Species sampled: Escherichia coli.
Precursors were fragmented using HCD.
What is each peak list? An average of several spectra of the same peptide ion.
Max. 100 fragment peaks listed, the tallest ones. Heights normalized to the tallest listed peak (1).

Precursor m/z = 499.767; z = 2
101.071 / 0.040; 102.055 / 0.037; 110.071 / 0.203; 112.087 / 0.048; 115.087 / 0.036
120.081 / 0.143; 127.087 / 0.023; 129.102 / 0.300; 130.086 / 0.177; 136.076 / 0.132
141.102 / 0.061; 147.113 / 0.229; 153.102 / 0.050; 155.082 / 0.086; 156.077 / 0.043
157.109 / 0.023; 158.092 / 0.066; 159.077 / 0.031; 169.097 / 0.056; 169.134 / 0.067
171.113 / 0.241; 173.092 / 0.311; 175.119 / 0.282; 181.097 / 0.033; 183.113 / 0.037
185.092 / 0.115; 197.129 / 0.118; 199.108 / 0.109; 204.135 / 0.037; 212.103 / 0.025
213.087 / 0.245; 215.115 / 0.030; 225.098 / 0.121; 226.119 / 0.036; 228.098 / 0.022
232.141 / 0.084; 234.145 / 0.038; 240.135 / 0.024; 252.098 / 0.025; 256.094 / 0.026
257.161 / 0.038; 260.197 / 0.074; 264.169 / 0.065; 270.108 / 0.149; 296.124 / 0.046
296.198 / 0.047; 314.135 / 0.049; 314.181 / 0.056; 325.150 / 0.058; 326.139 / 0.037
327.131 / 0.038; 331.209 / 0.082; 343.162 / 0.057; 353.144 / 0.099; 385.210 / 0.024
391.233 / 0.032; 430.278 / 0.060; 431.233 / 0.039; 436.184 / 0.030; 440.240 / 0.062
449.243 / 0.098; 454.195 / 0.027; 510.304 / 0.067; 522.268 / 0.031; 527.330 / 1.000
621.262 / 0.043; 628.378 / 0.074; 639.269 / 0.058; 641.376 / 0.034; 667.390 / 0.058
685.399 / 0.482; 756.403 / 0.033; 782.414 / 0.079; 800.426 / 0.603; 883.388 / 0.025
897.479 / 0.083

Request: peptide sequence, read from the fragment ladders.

The 2+ precursor at m/z 499.767 corresponds to a neutral mass of 997.519 Da.

y ladder from the C-terminus, baseline water + proton = 19.018:
y1 175.119: +156.101 = R
y2 232.141: +57.022 = G
y3 331.209: +99.068 = V
y4 430.278: +99.069 = V
y5 527.330: +97.052 = P
y6 628.378: +101.048 = T
y7 685.399: +57.021 = G
y8 800.426: +115.027 = D
y9 897.479: +97.053 = P
Gap between the last y ion and the whole peptide (MH+): 101.05 = T

b ladder, starting at 1.007 for a proton, read from the N-terminus:
b2 199.108: +198.101 = a gap that fits P + T (order open)
b3 314.135: +115.027 = D

Peptide: TPDGTPVVGR | calculated mass: 997.519 Da.

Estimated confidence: 0.99
Assigned peaks:
| m/z | ion |
|---|---|
| 112.09 | immonium R-NH3 |
| 157.11 | y1-H2O+ |
| 158.09 | y1-NH3+ |
| 159.08 | internal-GT |
| 169.13 | internal-PV-CO |
| 171.11 | a2+ |
| 175.12 | y1+ |
| 181.10 | b2-H2O+ |
| 185.09 | internal-PD-CO |
| 197.13 | internal-PV |
| 199.11 | b2+ |
| 213.09 | internal-PD |
| 215.12 | y2-NH3+ |
| 232.14 | y2+ |
| 264.17 | y5++ |
| 270.11 | internal-PDG |
| 296.12 | b3-H2O+ |
| 296.20 | internal-PVV |
| 314.14 | b3+ |
| 314.18 | y3-NH3+ |
| 331.21 | y3+ |
| 353.14 | b4-H2O+ |
| 430.28 | y4+ |
| 440.24 | y9-H2O++ |
| 449.24 | y9++ |
| 454.20 | b5-H2O+ |
| 510.30 | y5-NH3+ |
| 527.33 | y5+ |
| 628.38 | y6+ |
| 667.39 | y7-H2O+ |
| 685.40 | y7+ |
| 782.41 | y8-H2O+ |
| 800.43 | y8+ |
| 897.48 | y9+ |